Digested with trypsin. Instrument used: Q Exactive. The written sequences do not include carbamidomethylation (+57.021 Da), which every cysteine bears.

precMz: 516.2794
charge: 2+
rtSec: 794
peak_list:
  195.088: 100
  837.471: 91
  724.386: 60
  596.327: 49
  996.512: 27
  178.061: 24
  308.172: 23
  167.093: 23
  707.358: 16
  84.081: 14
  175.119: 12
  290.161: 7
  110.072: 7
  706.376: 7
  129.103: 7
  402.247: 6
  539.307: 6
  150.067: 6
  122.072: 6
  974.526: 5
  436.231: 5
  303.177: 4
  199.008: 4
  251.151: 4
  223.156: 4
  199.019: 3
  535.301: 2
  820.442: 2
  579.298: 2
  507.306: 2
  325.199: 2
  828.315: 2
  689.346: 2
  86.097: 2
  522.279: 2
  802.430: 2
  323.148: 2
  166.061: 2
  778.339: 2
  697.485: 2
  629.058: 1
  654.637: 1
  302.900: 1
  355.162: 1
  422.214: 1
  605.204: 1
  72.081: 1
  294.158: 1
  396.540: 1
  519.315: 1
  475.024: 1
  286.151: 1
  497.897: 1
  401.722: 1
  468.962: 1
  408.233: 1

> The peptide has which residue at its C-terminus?
The residue is arginine (R).

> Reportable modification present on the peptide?
No, nothing to report.

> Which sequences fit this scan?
{"GHLQGHVQR": "secure"}

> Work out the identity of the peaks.
175.12 [y1], 303.18 [y2], 402.25 [y3], 539.31 [y4], 596.33 [y5], 724.39 [y6], 837.47 [y7], 974.53 [y8], 195.09 [b2], 308.17 [b3], 436.23 [b4], 286.15 [y2-NH3], 522.28 [y4-NH3], 579.30 [y5-NH3], 707.36 [y6-NH3], 820.44 [y7-NH3], 290.16 [b3-H2O], 167.09 [a2], 408.23 [a4], 223.16 [int. HL-CO], 251.15 [int. HL], 294.16 [int. GHV], 323.15 [int. QGH], 422.21 [int. QGHV], 72.08 [imm(V)], 86.10 [imm(L/I)], 110.07 [imm(H)]

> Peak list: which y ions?
y1, y2, y3, y4, y5, y6, y7 and y8.

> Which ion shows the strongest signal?
m/z 195.088 represents b2, namely the first 2 residues (GH), charge 1+.